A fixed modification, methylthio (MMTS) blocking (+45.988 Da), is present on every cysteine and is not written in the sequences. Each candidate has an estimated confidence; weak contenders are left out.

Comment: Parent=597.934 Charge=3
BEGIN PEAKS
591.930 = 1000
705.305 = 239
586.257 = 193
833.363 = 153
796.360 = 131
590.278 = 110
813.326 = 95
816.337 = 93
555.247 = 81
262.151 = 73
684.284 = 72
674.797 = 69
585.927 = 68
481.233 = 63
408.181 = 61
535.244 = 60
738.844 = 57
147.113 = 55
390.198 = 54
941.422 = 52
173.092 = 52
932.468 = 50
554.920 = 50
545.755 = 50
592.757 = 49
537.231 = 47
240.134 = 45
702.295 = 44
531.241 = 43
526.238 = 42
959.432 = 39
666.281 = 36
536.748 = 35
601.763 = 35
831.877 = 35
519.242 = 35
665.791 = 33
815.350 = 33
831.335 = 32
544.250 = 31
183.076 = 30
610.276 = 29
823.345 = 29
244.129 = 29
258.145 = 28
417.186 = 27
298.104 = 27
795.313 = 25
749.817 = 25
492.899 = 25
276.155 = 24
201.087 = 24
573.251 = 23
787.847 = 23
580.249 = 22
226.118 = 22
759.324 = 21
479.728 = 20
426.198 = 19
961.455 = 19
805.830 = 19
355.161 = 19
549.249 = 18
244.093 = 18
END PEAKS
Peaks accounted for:
147.113: y1
173.092: a2
183.076: b2-H2O
201.087: b2
244.093: QD internal
244.129: DK internal
258.145: y2-H2O
276.155: y2
298.104: b3-H2O
390.198: y3
408.181: y7-H2O^2
417.186: y7^2
426.198: b4-H2O
481.233: y8^2
492.899: y12^3
519.242: y4
531.241: y13^3
535.244: b9-H2O^2
536.748: y9-H2O^2
544.250: b9^2
545.755: y9^2
554.920: y14^3
555.247: b5-H2O
573.251: b5
590.278: y5
591.930: precursor-H2O^3
592.757: b10-H2O^2
601.763: b10^2
610.276: y10^2
665.791: y11-H2O^2
666.281: y11-NH3^2
674.797: y11^2
684.284: b6-H2O
702.295: b6
705.305: y6
738.844: y12^2
749.817: b13-H2O^2
787.847: y13-NH3^2
796.360: y13^2
813.326: b7-H2O
815.350: y7-H2O
816.337: y7-NH3
823.345: b14^2
831.335: b7
831.877: y14^2
833.363: y7
941.422: b8-H2O
959.432: b8
961.455: y8
Putative IDs: {"EADKEEEKQDAENEK": "high"}
Mods: none | Elemental formula: C71H114N20O34 | Calculated mass: 1790.7806 Da | Organism: Mus musculus | Observed mass: 1790.780 Da | Order taken from the database: none

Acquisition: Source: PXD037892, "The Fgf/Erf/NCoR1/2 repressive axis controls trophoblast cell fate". Organism(s): Mus musculus. Sample details: strain: TSGFP trophoblast stem cell line; material: trophoblast stem cells; genotype: Tbl1x-3xFlag overexpression; treatment: PD0325901; dose: 3 µM; extract: anti-FLAG co-immunoprecipitation of nuclear extract, on-bead digest; method: Orbitrap Fusion Lumos. Proteins were subjected to digestion with trypsin. Fragmentation: HCD.